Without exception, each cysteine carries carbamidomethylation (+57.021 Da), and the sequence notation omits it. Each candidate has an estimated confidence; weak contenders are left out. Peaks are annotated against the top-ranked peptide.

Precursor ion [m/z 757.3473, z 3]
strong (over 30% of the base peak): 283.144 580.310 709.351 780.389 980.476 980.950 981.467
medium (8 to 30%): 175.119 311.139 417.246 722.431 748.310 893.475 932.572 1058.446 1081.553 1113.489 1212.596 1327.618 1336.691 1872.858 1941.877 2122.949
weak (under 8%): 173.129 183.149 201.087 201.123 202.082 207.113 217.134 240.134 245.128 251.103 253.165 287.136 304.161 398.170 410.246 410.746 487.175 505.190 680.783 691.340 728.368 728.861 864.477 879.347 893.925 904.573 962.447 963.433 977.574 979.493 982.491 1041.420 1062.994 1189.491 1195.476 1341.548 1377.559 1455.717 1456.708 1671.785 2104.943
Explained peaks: y1 +R (175.12) | y2 +E (304.16) | y3 +I (417.25) | y4 +Y (580.31) | y5 +E (709.35) | y6 +A (780.39) | y7 +L (893.48) | y9 +TS (1081.55) | y10 +M (1212.60) | y11 +D (1327.62) | y12 +K (1455.72) | y12 2+ (728.37) | y14 +SE (1671.79) | y16 +SN (1872.86) | y18 +YS (2122.95) | b2 +FY (311.14) | b3 +S (398.17) | b9 (1058.45) | b10 +M (1189.49) | b12 +TS (1377.56) | y2-NH3 (287.14) | y5-H2O (691.34) | y17-H2O (1941.88) | y18-H2O (2104.94) | b9-NH3 (1041.42) | a2 (283.14) | internal SL-CO (173.13) | internal AE (201.09) | internal SL (201.12) | internal SN (202.08) | internal YS (251.10) | y12 iso1 (1456.71)
Rank 1: FYSSNSEKDMTSLAEYIER
Estimated probability: 0.99
Molecular formula: C98H148N24O36S; Precursor mass error: -0.4 ppm; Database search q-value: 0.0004; Taxon: Nematostella vectensis; Precursor neutral mass: 2269.020 Da; Order taken from the database: S4-N5, S6-E7, T11-S12

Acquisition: The sample is from Nematostella vectensis. Protease for the digest: trypsin. Measurements were performed with Q Exactive as the instrument. Note that fragments of known charge are reported as if singly charged.